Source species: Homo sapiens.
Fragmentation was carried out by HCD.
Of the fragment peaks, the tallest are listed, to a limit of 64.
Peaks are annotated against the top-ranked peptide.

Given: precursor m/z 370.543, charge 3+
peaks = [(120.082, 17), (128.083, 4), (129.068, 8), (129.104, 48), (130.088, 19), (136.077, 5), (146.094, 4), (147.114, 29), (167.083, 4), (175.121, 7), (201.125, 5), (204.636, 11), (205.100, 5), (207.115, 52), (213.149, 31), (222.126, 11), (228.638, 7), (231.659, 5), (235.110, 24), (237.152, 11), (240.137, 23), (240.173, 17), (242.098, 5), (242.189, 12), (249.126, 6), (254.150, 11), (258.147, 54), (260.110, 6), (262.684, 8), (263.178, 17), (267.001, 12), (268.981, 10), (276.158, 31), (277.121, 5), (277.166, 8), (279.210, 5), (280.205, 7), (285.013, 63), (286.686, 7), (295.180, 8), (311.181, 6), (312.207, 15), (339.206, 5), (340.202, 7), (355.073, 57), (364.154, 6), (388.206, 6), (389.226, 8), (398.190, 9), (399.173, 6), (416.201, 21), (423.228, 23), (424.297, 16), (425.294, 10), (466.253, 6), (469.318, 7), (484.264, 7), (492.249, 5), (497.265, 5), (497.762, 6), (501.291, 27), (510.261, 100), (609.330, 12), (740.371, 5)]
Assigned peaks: immonium F 120.082; y1-H2O 129.104; y1-NH3 130.088; y1 147.114; b2 242.189; y2-H2O 258.147; y2 276.158; internal SFE 364.154; internal KQM 388.206; y3 423.228; b4-NH3 484.264; y4-H2O 492.249; b4 501.291; y4 510.261; y5 609.330; y6 740.371
Suggested sequence: LKQMVSFEK (confidence 0.99)
Molecular formula: C50H84N12O14S
Matched intensity: 40%
Source protein: T-box transcription factor TBX20 (TBX20, Q9UMR3)
Residues: 197-205
Organism: Homo sapiens
Measured neutral mass: 1108.607 Da